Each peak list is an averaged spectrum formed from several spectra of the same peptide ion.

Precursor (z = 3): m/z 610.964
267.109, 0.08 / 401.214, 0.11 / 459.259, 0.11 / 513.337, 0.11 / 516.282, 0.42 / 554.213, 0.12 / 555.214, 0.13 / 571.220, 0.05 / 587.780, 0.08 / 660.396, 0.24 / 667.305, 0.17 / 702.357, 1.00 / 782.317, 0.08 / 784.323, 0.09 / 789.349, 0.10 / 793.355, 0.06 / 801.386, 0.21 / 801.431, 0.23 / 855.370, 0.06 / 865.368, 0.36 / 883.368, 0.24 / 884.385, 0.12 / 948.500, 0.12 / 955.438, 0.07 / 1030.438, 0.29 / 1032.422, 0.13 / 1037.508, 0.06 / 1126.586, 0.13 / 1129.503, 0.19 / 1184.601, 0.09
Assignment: HETADIN(deam)TFVWGVANR
Confidence in the match: 99%
Chemical formula: C81H119N23O26
Calculated mass: 1829.8697 Da
Matched intensity: 70%
Cleavages seen: 9 of 15
Residues the ladder does not order: H1-E2, T3-D5, V13-R16
Annotation: 267.109 -> b2 | 401.214 -> y7^2+ | 459.259 -> y4 | 516.282 -> y5 | 554.213 -> b5 | 667.305 -> b6 | 702.357 -> y6 | 782.317 -> b7 | 801.431 -> y7 | 855.370 -> a8 | 865.368 -> b8-H2O | 883.368 -> b8 | 884.385 -> b8 isotope | 948.500 -> y8 | 1030.438 -> b9 | 1129.503 -> b10

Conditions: The specimen is from Zea mays. Fragment ions were generated by CID.